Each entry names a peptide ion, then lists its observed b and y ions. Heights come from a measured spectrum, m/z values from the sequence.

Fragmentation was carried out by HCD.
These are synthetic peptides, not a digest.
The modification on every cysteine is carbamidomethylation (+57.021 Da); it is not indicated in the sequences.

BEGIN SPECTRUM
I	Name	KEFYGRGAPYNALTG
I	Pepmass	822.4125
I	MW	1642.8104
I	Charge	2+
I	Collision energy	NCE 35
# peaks
177.087   49 (y2+)
258.145   14 (b2+)
290.171   4 (y3+)
405.213   9 (b3+)
503.759   9 (b9++)
568.277   4 (b4+)
585.291   19 (b10++)
620.309   5 (y12++)
625.298   4 (b5+)
642.312   90 (b11++)
677.831   100 (b12++)
734.373   21 (b13++)
735.367   4 (y7+)
781.399   9 (b6+)
784.896   3 (b14++)
838.421   5 (b7+)
909.458   33 (b8+)
1006.510   3 (b9+)
1076.548   8 (y11+)
1169.574   11 (b10+)
1239.612   7 (y12+)
1283.617   12 (b11+)
1354.654   12 (b12+)
1386.680   9 (y13+)
1467.738   2 (b13+)
1515.723   2 (y14+)
END SPECTRUM

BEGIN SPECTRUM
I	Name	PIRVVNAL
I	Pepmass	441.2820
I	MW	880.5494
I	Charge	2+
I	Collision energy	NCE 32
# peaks
132.102   41 (y1+)
203.139   19 (y2+)
211.144   4 (b2+)
233.660   4 (b4++)
283.195   18 (b5++)
340.216   50 (b6++)
367.245   16 (b3+)
375.735   6 (b7++)
466.314   14 (b4+)
565.382   30 (b5+)
671.420   17 (y6+)
679.425   100 (b6+)
750.462   41 (b7+)
784.504   13 (y7+)
END SPECTRUM

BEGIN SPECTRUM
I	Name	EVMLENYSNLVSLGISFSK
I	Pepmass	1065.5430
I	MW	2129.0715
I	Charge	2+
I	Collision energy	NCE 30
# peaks
147.113   5 (y1+)
229.118   71 (b2+)
234.145   24 (y2+)
360.159   52 (b3+)
381.213   19 (y3+)
468.245   74 (y4+)
473.243   7 (b4+)
581.329   13 (y5+)
602.285   8 (b5+)
638.351   71 (y6+)
751.435   28 (y7+)
838.467   100 (y8+)
937.535   45 (y9+)
1050.619   14 (y10+)
1164.662   20 (y11+)
1251.694   47 (y12+)
1414.758   16 (y13+)
1528.801   16 (y14+)
1657.843   14 (y15+)
END SPECTRUM

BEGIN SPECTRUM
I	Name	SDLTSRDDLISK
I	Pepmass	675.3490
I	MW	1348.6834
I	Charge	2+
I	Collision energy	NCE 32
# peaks
147.113   31 (y1+)
203.066   8 (b2+)
234.145   100 (y2+)
316.150   5 (b3+)
347.229   12 (y3+)
417.198   4 (b4+)
445.696   3 (b8++)
460.313   10 (y4+)
502.238   3 (b9++)
517.777   3 (y9++)
574.320   32 (y10++)
575.340   4 (y5+)
602.296   1 (b11++)
631.833   2 (y11++)
660.331   4 (b6+)
690.367   2 (y6+)
775.358   8 (b7+)
890.385   75 (b8+)
933.500   5 (y8+)
1003.469   78 (b9+)
1034.548   8 (y9+)
1116.553   48 (b10+)
1147.632   3 (y10+)
1203.585   11 (b11+)
END SPECTRUM

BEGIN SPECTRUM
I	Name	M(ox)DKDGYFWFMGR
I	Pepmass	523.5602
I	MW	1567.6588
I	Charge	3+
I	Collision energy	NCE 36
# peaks
175.119   18 (y1+)
232.140   14 (y2+)
263.070   2 (b2+)
363.181   43 (y3+)
391.165   5 (b3+)
506.192   5 (b4+)
510.249   100 (y4+)
563.213   3 (b5+)
696.329   55 (y5+)
726.276   16 (b6+)
843.397   6 (y6+)
873.345   8 (b7+)
END SPECTRUM

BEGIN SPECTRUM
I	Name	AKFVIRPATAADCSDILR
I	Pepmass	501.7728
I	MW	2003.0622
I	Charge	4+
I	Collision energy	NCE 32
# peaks
175.119   34 (y1+)
200.139   41 (b2+)
201.147   5 (y3++)
258.661   1 (y4++)
288.203   56 (y2+)
302.177   3 (y5++)
347.208   16 (b3+)
382.192   8 (y6++)
401.287   78 (y3+)
442.279   2 (b8++)
446.276   6 (b4+)
492.803   14 (b9++)
516.314   100 (y4+)
528.322   46 (b10++)
559.360   3 (b5+)
563.840   34 (b11++)
603.346   96 (y5+)
621.354   40 (b12++)
701.369   4 (b13++)
715.461   8 (b6+)
763.377   15 (y6+)
779.904   1 (y14++)
802.398   4 (b15++)
878.404   6 (y7+)
883.551   3 (b8+)
984.599   3 (b9+)
1055.636   4 (b10+)
1126.673   2 (b11+)
1241.700   4 (b12+)
END SPECTRUM